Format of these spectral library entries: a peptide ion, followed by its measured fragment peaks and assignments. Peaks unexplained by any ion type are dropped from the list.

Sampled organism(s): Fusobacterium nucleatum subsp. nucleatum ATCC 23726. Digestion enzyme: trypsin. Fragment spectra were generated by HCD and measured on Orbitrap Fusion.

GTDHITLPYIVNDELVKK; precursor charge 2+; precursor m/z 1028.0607
275.21 31% y2
310.21 22% int(ITL-H2O)
328.22 9% int(ITL)
359.12 15% int(NDE)
374.21 30% int(LPY)
374.28 12% y3
383.17 72% a4
393.15 13% b4-H2O
411.16 100% b4
472.21 17% int(NDEL)
473.28 16% int(PYIV)
487.36 9% y4
496.25 68% a5
506.24 7% b5-H2O
524.25 67% b5
597.30 12% a6
607.28 57% b6-H2O
616.40 18% y5
625.30 53% b6
702.35 19% int(PYIVND)
710.38 15% a7
720.37 45% b13^2
738.38 48% b7
845.47 14% y7
944.55 9% y8
998.50 11% b9
1111.58 14% b10
1300.72 9% y11-NH3
1317.74 81% y11
1430.83 12% y12
1531.88 27% y13
Confidence in the match: secure

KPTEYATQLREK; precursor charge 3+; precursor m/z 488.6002
129.10 100% y1-H2O
130.09 9% y1-NH3
136.08 13% imm(Y)
147.11 15% y1
209.13 3% b2-NH3
226.16 4% b2
258.15 3% y2-H2O
276.16 2% y2
310.14 9% int(PTE-H2O)
328.15 7% int(PTE)
328.69 2% y5-NH3^2
387.73 3% y6^2
394.16 2% int(TEY)
432.26 6% y3
456.25 5% b4
491.21 5% int(PTEY)
504.78 3% y8^2
545.34 14% y4
619.31 8% b5
619.82 3% y10^2
655.39 2% y5-H2O
656.37 7% y5-NH3
668.35 5% y11^2
673.40 14% y5
690.35 5% b6
756.44 2% y6-H2O
757.42 3% y6-NH3
774.45 17% y6
827.47 3% y7-H2O
845.49 13% y7
991.52 3% y8-NH3
1008.55 12% y8
1137.59 7% y9
1238.64 6% y10
Confidence in the match: secure

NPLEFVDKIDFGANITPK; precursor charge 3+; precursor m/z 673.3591
184.11 16% a2
195.08 16% b2-NH3
212.10 21% b2
226.16 21% y2-H2O
244.17 100% y2
307.18 8% b3-H2O
308.16 42% b3-NH3
325.19 33% b3
340.19 17% int(PLE)
343.20 6% int(VDK)
345.21 34% y3
357.21 7% int(DKI)
390.20 6% int(LEF)
437.20 10% b4-NH3
454.23 15% b4
472.24 7% int(DKID)
572.34 11% y5
601.30 9% b5
602.34 8% y11^2
643.38 10% y6
700.40 32% y7
782.92 8% y14^2
847.46 33% y8
962.49 54% y9
1075.57 23% y10
1318.70 10% y12
Confidence in the match: secure

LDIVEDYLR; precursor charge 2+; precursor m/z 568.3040
112.09 2% imm(R-NH3)
136.08 7% imm(Y)
157.11 2% y1-H2O
158.09 4% y1-NH3
175.12 34% y1
185.17 20% int(IV-CO)
201.12 38% a2
213.16 8% int(IV)
229.12 54% b2
245.08 4% int(ED)
249.16 5% int(YL-CO)
251.10 3% int(DY-CO)
271.18 11% y2-NH3
277.16 3% int(YL)
279.10 4% int(DY)
288.20 6% y2
314.21 3% a3
328.19 4% int(DIV)
342.20 15% b3
344.15 11% int(VED)
390.13 3% int(EDY-H2O)
392.18 2% int(DYL)
408.14 7% int(EDY)
434.24 7% y3-NH3
451.27 64% y3
457.23 3% int(DIVE)
507.21 3% int(VEDY)
521.23 2% int(EDYL)
549.27 5% y4-NH3
566.29 35% y4
677.33 8% y5-H2O
678.32 5% y5-NH3
695.34 91% y5
776.39 1% y6-H2O
777.38 2% y6-NH3
794.41 100% y6
889.48 1% y7-H2O
890.47 1% y7-NH3
907.49 48% y7
1005.50 1% y8-NH3
1022.52 37% y8
Confidence in the match: secure

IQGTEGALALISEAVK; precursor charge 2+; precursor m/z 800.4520
147.11 25% y1
214.16 10% a2
225.12 51% b2-NH3
242.15 99% b2
246.18 22% y2
258.11 11% int(EGA)
269.13 17% int(QGT-H2O)
270.11 32% int(GTE-H2O)
287.14 12% int(QGT)
288.12 45% int(GTE)
298.21 11% int(LAL)
299.17 34% b3
312.16 19% int(ISE-H2O)
313.19 19% int(GALA)
317.22 26% y3
330.17 11% int(ISE)
382.21 12% b4-H2O
383.19 14% b4-NH3
387.19 14% int(SEAV)
401.20 13% int(ISEA)
416.18 17% int(QGTE)
446.26 22% y4
511.25 25% b5-H2O
529.26 12% b5
533.29 100% y5
640.30 13% b7-NH3
646.37 90% y6
734.91 18% y15-H2O^2
759.46 52% y7
830.50 78% y8
943.58 57% y9
1014.62 26% y10
1071.64 66% y11
1200.68 29% y12
1301.73 13% y13
1340.75 11% y14-H2O
1358.75 82% y14
Confidence in the match: secure